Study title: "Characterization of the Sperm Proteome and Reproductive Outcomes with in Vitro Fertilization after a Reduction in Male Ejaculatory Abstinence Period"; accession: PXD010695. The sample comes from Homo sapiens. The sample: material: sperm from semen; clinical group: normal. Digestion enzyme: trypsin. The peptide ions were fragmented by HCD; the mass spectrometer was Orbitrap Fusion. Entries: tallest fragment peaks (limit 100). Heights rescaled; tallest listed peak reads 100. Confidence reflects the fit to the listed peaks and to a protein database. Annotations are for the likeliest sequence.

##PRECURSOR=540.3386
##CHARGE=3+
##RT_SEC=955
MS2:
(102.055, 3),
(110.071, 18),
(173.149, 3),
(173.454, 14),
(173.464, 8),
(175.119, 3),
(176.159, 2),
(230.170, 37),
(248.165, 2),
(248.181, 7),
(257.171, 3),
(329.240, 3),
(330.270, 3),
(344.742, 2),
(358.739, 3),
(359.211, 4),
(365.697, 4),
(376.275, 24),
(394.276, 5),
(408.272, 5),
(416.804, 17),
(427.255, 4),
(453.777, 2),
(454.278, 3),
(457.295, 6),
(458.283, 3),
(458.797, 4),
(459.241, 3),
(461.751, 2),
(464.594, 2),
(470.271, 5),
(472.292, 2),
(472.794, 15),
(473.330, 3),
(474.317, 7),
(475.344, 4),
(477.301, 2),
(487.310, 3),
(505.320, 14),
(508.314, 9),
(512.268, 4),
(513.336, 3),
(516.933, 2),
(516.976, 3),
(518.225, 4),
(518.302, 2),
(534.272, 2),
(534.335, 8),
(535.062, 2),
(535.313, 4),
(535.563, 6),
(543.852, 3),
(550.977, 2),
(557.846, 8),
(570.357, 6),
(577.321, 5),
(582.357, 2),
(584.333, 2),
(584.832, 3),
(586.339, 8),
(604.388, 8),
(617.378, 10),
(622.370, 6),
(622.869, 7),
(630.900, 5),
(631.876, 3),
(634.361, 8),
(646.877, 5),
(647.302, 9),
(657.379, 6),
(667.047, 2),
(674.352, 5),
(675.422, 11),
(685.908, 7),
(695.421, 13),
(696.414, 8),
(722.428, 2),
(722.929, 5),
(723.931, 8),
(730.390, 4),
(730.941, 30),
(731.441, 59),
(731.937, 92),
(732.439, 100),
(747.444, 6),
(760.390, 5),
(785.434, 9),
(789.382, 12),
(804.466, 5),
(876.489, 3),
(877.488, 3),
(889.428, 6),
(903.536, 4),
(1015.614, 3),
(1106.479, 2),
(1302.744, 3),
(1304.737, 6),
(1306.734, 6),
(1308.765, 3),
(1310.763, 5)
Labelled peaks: 102.055 = imm(E), 230.170 = tag ion, 358.739 = b2++, 359.211 = b1, 376.275 = y1, 408.272 = b3++, 472.794 = b4++, 487.310 = y2-H2O, 505.320 = y2, 508.314 = b5++, 534.335 = prec-H2O+++, 557.846 = b6++, 604.388 = y3, 622.370 = b7++, 622.869 = b7++ iso1, 630.900 = y7++, 675.422 = y4, 804.466 = y5, 903.536 = y6, 1015.614 = b5
What it could be:
1. [TMT6plex]-EK[TMT6plex]VEAVEK[TMT6plex] (0.99)
Molecular formula: C64[13C]12H130N13[15N]3O21
Calculated monoisotopic mass: 1617.9910 Da
Precursor mass error: +1.8 ppm
Source protein: Uncharacterized protein C6orf163 (C6orf163, Q5TEZ5)
Protein positions: 160-167
Protein's organism: Homo sapiens
Measured neutral mass: 1617.994 Da